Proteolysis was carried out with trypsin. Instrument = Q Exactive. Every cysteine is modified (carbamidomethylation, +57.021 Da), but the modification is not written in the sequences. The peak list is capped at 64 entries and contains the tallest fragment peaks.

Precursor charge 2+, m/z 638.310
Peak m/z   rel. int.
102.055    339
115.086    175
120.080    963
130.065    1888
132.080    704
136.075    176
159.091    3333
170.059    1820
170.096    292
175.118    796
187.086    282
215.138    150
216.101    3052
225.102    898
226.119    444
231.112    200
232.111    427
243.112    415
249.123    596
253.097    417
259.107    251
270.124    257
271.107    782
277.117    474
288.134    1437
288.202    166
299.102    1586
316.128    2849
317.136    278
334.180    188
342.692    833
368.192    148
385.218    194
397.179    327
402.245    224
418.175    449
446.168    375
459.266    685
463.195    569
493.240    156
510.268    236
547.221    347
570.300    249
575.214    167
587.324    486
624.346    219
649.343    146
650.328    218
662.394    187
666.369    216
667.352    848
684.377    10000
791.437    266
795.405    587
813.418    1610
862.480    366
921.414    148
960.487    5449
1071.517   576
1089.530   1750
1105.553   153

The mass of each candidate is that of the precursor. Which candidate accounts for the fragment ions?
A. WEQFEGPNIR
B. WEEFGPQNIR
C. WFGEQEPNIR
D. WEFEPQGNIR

D
Matches (b and y ions) = 6 for A, 8 for B, 4 for C and 12 for D.

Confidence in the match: 99%
What each peak is:
102.055 → Imm-E
120.080 → Imm-F
159.091 → Imm-W
175.118 → y1
226.119 → int PQ
249.123 → int EF-CO
259.107 → int EF-H2O
277.117 → int EF
288.134 → a2
288.202 → y2
316.128 → b2
334.180 → y6-NH3++
342.692 → y6++
385.218 → y3-NH3
397.179 → int PQGN
402.245 → y3
459.266 → y4
463.195 → b3
510.268 → int PQGNI
570.300 → y5-NH3
587.324 → y5
667.352 → y6-NH3
684.377 → y6
795.405 → y7-H2O
813.418 → y7
960.487 → y8
1071.517 → y9-H2O
1089.530 → y9